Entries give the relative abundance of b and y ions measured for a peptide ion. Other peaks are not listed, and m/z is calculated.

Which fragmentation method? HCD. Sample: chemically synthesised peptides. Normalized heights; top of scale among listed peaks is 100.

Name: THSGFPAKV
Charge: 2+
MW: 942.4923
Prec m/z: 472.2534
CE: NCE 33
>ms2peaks
118.086 5 (y1)
239.114 100 (b2)
246.181 45 (y2)
314.148 2 (b6++)
317.218 6 (y3)
326.146 15 (b3)
383.167 8 (b4)
413.714 7 (b8++)
414.271 42 (y4)
421.730 12 (y8++)
530.236 61 (b5)
561.340 4 (y5)
618.361 6 (y6)
627.289 7 (b6)
698.326 33 (b7)
705.393 42 (y7)
//

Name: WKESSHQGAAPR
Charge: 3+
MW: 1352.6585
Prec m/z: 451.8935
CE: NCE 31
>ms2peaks
158.094 1 (b2++)
175.119 5 (y1)
272.172 20 (y2)
300.167 4 (y6++)
315.182 5 (b2)
343.209 11 (y3)
368.696 21 (y7++)
378.177 7 (b6++)
412.212 13 (y8++)
414.246 11 (y4)
442.206 4 (b7++)
444.224 4 (b3)
455.728 29 (y9++)
470.717 2 (b8++)
471.267 99 (y5)
506.236 2 (b9++)
520.249 100 (y10++)
584.297 82 (y11++)
599.326 50 (y6)
736.385 6 (y7)
755.347 7 (b6)
823.417 4 (y8)
910.449 9 (y9)
1039.492 3 (y10)
//

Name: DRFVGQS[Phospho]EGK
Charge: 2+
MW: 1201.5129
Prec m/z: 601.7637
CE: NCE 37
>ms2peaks
147.113 41 (y1)
204.134 100 (y2)
272.135 26 (b2)
333.177 12 (y3)
419.204 17 (b3)
518.272 51 (b4)
575.294 44 (b5)
703.352 41 (b6)
//

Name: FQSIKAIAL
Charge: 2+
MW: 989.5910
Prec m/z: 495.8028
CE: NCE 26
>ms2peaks
132.102 44 (y1)
203.139 37 (y2)
276.134 61 (b2)
363.166 7 (b3)
394.737 3 (b7++)
422.269 5 (y8++)
430.255 5 (b8++)
476.250 3 (b4)
515.355 11 (y5)
604.345 2 (b5)
628.439 10 (y6)
675.382 15 (b6)
715.471 100 (y7)
788.466 30 (b7)
843.530 6 (y8)
859.504 26 (b8)
//